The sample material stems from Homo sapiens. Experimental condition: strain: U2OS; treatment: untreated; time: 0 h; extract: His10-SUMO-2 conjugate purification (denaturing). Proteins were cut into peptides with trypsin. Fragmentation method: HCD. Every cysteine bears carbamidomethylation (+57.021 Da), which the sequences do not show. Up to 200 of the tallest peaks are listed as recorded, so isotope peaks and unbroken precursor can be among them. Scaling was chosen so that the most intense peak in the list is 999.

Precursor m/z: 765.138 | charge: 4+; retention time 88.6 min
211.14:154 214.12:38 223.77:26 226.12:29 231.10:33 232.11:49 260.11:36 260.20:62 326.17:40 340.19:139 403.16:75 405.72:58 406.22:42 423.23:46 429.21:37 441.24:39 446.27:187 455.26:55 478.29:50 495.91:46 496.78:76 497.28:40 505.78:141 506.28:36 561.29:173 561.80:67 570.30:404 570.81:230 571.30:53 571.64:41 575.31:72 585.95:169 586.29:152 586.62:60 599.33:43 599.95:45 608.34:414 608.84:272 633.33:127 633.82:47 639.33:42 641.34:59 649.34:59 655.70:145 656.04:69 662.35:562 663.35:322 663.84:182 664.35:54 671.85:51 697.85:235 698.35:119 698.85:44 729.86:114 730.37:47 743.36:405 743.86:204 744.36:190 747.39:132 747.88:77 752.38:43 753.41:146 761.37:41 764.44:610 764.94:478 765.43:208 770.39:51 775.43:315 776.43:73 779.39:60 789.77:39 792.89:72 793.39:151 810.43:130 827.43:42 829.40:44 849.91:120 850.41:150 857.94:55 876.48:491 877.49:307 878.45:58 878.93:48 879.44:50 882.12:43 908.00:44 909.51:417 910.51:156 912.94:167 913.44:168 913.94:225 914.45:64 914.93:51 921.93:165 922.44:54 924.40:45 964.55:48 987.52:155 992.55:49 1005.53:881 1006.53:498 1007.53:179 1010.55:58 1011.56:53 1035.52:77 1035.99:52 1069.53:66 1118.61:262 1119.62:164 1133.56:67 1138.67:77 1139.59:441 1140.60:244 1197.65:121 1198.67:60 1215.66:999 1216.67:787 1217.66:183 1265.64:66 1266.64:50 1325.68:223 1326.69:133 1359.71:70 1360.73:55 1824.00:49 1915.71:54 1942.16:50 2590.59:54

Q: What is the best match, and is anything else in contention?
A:
  AHLRQFGVTEWCVNGSPIETLSEWIK, 99%

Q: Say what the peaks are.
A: [(260.20, "y2"), (446.27, "y3"), (575.31, "y4"), (662.35, "y5"), (775.43, "y6"), (876.48, "y7"), (1005.53, "y8"), (1118.61, "y9"), (1215.66, "y10"), (608.34, "y10 2+"), (1359.71, "y12"), (478.29, "b4"), (753.41, "b6"), (810.43, "b7"), (405.72, "b7 2+"), (909.51, "b8"), (455.26, "b8 2+"), (1010.55, "b9"), (505.78, "b9 2+"), (1139.59, "b10"), (570.30, "b10 2+"), (1325.68, "b11"), (743.36, "b12 2+"), (495.91, "b12 3+"), (792.89, "b13 2+"), (849.91, "b14 2+"), (585.95, "b15 3+"), (921.93, "b16 2+"), (987.52, "y8-H2O"), (1197.65, "y10-H2O"), (599.33, "y10-H2O 2+"), (671.85, "y12-NH3 2+"), (992.55, "b9-H2O"), (496.78, "b9-H2O 2+"), (561.29, "b10-H2O 2+"), (912.94, "b16-H2O 2+"), (211.14, "int. PI"), (214.12, "int. VN"), (231.10, "int. TE"), (232.11, "int. CV-CO"), (260.11, "int. CV"), (340.19, "int. PIE"), (403.16, "int. SEW"), (429.21, "int. EWI"), (406.22, "b7 2+ 13C"), (497.28, "b9-H2O 2+ 13C"), (506.28, "b9 2+ 13C"), (561.80, "b10-H2O 2+ 13C"), (570.81, "b10 2+ 13C"), (586.29, "b15 3+ 13C"), (586.62, "b15 3+ 13C2"), (608.84, "y10 2+ 13C"), (663.35, "y5 13C"), (664.35, "y5 13C2"), (743.86, "b12 2+ 13C"), (744.36, "b12 2+ 13C2"), (776.43, "y6 13C"), (850.41, "b14 2+ 13C"), (877.49, "y7 13C"), (910.51, "b8 13C"), (913.44, "b16-H2O 2+ 13C"), (913.94, "b16-H2O 2+ 13C2"), (922.44, "b16 2+ 13C"), (1006.53, "y8 13C"), (1007.53, "y8 13C2"), (1011.56, "b9 13C"), (1119.62, "y9 13C"), (1140.60, "b10 13C"), (1216.67, "y10 13C"), (1217.66, "y10 13C2"), (1326.69, "b11 13C")]

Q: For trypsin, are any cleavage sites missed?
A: Cleavage was missed after R4, for a total of 1.

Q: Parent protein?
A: Protein Wiz (WIZ, O95785), residues 1418 to 1443.